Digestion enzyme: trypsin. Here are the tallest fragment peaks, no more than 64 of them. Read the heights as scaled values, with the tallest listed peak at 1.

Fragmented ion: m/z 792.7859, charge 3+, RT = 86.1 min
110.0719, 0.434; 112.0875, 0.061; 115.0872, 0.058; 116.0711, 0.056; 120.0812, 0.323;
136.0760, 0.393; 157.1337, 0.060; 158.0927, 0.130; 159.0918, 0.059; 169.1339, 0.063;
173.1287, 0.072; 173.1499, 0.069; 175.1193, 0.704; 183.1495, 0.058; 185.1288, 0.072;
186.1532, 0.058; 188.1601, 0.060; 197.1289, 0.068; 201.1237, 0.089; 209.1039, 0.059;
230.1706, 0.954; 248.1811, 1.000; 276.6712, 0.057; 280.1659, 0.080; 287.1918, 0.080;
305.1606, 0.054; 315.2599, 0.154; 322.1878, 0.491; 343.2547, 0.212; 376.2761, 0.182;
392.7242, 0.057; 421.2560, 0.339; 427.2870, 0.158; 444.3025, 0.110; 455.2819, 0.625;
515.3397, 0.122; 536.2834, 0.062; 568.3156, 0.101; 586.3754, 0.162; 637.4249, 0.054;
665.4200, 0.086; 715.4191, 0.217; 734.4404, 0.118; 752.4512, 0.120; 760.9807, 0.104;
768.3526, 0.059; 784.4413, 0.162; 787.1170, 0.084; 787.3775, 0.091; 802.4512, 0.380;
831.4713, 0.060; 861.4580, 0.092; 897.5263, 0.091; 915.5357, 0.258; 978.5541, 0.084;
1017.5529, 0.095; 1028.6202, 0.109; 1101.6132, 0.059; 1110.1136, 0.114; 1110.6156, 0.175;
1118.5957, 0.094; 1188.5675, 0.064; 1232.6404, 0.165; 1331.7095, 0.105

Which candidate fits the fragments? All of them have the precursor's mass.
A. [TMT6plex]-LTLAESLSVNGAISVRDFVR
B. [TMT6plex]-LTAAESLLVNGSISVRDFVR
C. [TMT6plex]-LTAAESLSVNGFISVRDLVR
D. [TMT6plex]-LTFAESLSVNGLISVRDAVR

Answer: B

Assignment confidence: 0.98
Annotated peaks: 112.09 -> imm R-NH3; 120.08 -> imm F; 158.09 -> y1-NH3; 173.13 -> int SL-CO; 175.12 -> y1; 201.12 -> int SL; 230.17 -> whole tag; 315.26 -> a1; 343.25 -> b1; 421.26 -> y3; 444.30 -> b2; 515.34 -> b3; 536.28 -> y4; 568.32 -> y10 2+; 586.38 -> b4; 715.42 -> b5; 784.44 -> b6-H2O; 787.12 -> parent-NH3 3+; 802.45 -> b6; 831.47 -> y15 2+; 861.46 -> y7-NH3; 897.53 -> b7-H2O; 915.54 -> b7; 978.55 -> b17 2+; 1017.55 -> y19 2+; 1028.62 -> b8; 1101.61 -> b19 2+; 1118.60 -> y10-NH3; 1232.64 -> y11-NH3; 1331.71 -> y12-NH3